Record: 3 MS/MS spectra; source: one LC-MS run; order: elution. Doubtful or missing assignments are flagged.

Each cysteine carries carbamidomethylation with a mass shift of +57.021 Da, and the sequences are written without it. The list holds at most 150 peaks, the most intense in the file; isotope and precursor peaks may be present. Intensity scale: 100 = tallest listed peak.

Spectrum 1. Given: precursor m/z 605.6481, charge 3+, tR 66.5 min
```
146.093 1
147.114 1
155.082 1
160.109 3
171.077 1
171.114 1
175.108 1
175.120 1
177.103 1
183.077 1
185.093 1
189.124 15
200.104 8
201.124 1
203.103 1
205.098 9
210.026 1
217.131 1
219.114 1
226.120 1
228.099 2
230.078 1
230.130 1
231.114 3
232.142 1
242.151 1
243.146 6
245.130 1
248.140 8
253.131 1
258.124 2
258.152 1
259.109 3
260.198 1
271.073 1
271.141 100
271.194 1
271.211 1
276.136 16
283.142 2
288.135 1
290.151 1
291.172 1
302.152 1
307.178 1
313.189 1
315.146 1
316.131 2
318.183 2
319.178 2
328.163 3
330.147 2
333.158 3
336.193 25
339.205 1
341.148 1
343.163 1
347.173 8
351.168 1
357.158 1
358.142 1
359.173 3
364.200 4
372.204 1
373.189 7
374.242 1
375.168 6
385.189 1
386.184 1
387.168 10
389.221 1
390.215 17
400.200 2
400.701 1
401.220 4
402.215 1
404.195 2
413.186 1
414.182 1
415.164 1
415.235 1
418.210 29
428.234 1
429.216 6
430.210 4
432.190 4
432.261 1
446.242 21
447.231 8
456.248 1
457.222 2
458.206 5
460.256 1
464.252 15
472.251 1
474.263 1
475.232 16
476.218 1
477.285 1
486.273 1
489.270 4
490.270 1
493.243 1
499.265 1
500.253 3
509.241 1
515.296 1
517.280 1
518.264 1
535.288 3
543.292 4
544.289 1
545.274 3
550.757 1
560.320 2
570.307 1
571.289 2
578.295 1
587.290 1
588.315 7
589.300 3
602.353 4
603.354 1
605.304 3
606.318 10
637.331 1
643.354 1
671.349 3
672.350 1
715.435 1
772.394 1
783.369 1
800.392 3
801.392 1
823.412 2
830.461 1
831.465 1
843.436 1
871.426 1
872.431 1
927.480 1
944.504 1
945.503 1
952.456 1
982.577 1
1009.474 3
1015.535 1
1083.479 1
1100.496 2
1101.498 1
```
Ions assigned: 147.11 = y1; 260.20 = y2; 374.24 = y3; 489.27 = y4; 602.35 = y5; 715.44 = y6; 830.46 = y7; 944.50 = y8; 1015.54 = y9; 430.21 = b4; 543.29 = b5; 671.35 = b6; 800.39 = b7; 871.43 = b8; 493.24 = b9++; 1100.50 = b10; 550.76 = b10++; 927.48 = y8-NH3; 464.25 = y8-NH3++; 499.27 = y9-H2O++; 413.19 = b4-NH3; 783.37 = b7-NH3; 1083.48 = b10-NH3; 515.30 = a5; 643.35 = a6; 772.39 = a7; 843.44 = a8; 490.27 = y4 isotope; 603.35 = y5 isotope; 672.35 = b6 isotope; 801.39 = b7 isotope; 831.47 = y7 isotope; 872.43 = b8 isotope; 945.50 = y8 isotope; 1101.50 = b10 isotope
Possible peptides: {"GRDTLQEANDILN[+0.9840]NLK": "highly likely, 85%"}
Calculated mass: 1813.9170 Da
Cleavages seen: 12 of 15
Neutral mass: 1813.922 Da
Order not shown by the fragments: G1-T4

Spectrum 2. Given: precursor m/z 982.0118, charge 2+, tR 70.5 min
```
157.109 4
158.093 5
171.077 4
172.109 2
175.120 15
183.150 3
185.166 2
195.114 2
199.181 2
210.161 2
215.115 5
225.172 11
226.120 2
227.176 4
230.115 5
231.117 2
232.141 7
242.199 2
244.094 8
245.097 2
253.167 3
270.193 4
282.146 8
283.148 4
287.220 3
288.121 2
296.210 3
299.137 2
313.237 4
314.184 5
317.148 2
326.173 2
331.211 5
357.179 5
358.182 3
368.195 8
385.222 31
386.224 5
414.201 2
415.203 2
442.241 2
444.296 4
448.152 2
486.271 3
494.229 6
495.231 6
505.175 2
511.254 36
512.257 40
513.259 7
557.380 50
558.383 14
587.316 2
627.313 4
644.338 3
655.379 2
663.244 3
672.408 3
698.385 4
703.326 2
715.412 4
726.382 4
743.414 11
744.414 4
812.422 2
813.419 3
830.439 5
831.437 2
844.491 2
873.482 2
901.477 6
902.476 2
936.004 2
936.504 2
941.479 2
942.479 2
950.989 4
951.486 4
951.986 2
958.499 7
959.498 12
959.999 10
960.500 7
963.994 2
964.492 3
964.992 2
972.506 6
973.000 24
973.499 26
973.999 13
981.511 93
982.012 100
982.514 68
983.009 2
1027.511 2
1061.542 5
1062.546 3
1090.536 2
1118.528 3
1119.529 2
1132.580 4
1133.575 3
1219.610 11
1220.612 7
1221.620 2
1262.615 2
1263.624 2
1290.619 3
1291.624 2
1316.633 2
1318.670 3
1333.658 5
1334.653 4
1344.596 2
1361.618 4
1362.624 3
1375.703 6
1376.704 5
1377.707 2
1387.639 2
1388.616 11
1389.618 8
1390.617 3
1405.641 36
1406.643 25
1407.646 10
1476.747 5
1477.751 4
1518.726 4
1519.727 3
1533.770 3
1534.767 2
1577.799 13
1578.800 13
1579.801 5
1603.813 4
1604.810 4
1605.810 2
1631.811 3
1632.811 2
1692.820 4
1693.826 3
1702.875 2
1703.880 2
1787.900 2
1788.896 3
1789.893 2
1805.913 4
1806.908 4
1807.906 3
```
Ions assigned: 175.12 = y1; 232.14 = y2; 331.21 = y3; 444.30 = y4; 557.38 = y5; 672.41 = y6; 844.49 = y8; 1061.54 = y10; 1132.58 = y11; 1219.61 = y12; 1375.70 = y14; 1476.75 = y15; 1577.80 = y16; 1692.82 = y17; 1805.91 = y18; 270.19 = b2; 385.22 = b3; 486.27 = b4; 587.32 = b5; 644.34 = b6; 743.41 = b7; 830.44 = b8; 901.48 = b9; 958.50 = b10; 1118.53 = b11; 1290.62 = b13; 1405.64 = b14; 703.33 = b14++; 1518.73 = b15; 1631.81 = b16; 1787.90 = b18; 157.11 = y1-H2O; 158.09 = y1-NH3; 215.12 = y2-NH3; 314.18 = y3-NH3; 655.38 = y6-NH3; 1788.90 = y18-NH3; 253.17 = b2-NH3; 368.20 = b3-NH3; 627.31 = b6-NH3; 726.38 = b7-NH3; 812.42 = b8-H2O; 813.42 = b8-NH3; 442.24 = b9-H2O++; 941.48 = b10-NH3; 1387.64 = b14-H2O; 1388.62 = b14-NH3; 242.20 = a2; 715.41 = a7; 873.48 = a9; 1090.54 = a11; 1262.62 = a13; 1603.81 = a16; 972.51 = parent-H2O++; 973.00 = parent-NH3++; 981.51 = parent++; 199.18 = LL-CO internal; 227.18 = LL internal; 288.12 = TAD internal; 448.15 = CTAD internal; 386.22 = b3 isotope; 558.38 = y5 isotope; 744.41 = b7 isotope; 831.44 = b8 isotope; 902.48 = b9 isotope; 942.48 = b10-NH3 isotope; 959.50 = b10 isotope; 960.50 = b10 2nd isotope; 973.50 = parent-NH3++ isotope; 974.00 = parent-NH3++ 2nd isotope; 982.01 = parent++ isotope; 982.51 = parent++ 2nd isotope; 983.01 = parent++ 3rd isotope; 1062.55 = y10 isotope; 1119.53 = b11 isotope; 1133.58 = y11 isotope; 1220.61 = y12 isotope; 1221.62 = y12 2nd isotope; 1263.62 = a13 isotope; 1291.62 = b13 isotope; 1376.70 = y14 isotope; 1377.71 = y14 2nd isotope; 1389.62 = b14-NH3 isotope; 1390.62 = b14-NH3 2nd isotope; 1406.64 = b14 isotope; 1407.65 = b14 2nd isotope; 1477.75 = y15 isotope; 1519.73 = b15 isotope; 1578.80 = y16 isotope; 1579.80 = y16 2nd isotope; 1604.81 = a16 isotope; 1605.81 = a16 2nd isotope; 1632.81 = b16 isotope; 1693.83 = y17 isotope; 1789.89 = y18-NH3 isotope; 1806.91 = y18 isotope; 1807.91 = y18 2nd isotope
Possible peptides: {"RLN[+0.9840]TTGVSAGCTADLLVGR at M+1": "highly likely, 90%"}
Calculated mass: 1961.0000 Da
Cleavages seen: 17 of 18
Neutral mass: 1962.009 Da (M+1 peak)
Order not shown by the fragments: T12-A13

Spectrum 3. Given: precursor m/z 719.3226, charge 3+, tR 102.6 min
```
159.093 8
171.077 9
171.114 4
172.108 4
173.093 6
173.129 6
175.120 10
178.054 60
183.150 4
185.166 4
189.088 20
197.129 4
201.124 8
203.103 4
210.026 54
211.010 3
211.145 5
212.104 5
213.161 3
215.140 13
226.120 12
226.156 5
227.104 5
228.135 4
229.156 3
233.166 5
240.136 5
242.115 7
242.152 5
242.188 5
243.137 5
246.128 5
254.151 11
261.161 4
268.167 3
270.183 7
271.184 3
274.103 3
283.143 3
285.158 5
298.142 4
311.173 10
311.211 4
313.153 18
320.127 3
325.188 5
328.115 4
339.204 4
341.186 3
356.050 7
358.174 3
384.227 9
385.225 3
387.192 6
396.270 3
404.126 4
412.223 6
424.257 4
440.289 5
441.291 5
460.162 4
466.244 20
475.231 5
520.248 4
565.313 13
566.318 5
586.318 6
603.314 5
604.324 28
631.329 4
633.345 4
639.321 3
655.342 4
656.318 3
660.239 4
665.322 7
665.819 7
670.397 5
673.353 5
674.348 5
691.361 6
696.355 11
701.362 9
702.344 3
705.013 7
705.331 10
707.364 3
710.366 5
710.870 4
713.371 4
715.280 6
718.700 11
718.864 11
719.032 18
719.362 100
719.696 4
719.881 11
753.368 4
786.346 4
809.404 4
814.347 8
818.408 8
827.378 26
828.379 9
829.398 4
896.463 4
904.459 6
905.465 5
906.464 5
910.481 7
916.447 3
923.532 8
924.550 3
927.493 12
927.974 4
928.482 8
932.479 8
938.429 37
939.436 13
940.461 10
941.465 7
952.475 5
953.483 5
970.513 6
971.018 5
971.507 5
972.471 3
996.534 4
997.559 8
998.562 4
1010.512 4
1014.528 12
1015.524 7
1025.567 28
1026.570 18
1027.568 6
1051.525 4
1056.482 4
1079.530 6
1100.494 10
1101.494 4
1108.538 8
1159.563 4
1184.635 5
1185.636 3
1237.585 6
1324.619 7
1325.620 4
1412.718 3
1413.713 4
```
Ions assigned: 175.12 = y1; 466.24 = y4; 565.31 = y5; 827.38 = y7; 940.46 = y8; 1100.49 = y9; 243.14 = b2; 656.32 = b6; 1056.48 = b10; 215.14 = a2; 566.32 = y5 isotope; 828.38 = y7 isotope; 941.47 = y8 isotope; 1101.49 = y9 isotope
Possible peptides: {"EIPGVCEN[+0.9840]GVCIN[+0.9840]M[+15.9949]VGSFR": "more likely than not, 80%"}
Neutral mass: 2154.946 Da

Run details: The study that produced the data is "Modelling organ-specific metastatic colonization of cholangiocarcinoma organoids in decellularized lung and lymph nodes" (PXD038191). This one is from Homo sapiens. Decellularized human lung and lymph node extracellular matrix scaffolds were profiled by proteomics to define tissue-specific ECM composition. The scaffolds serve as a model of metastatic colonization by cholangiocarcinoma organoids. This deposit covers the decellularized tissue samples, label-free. The sample: material: decellularized lung tissue. Proteins were cut into peptides with trypsin. Instrument: Orbitrap Fusion Lumos, HCD.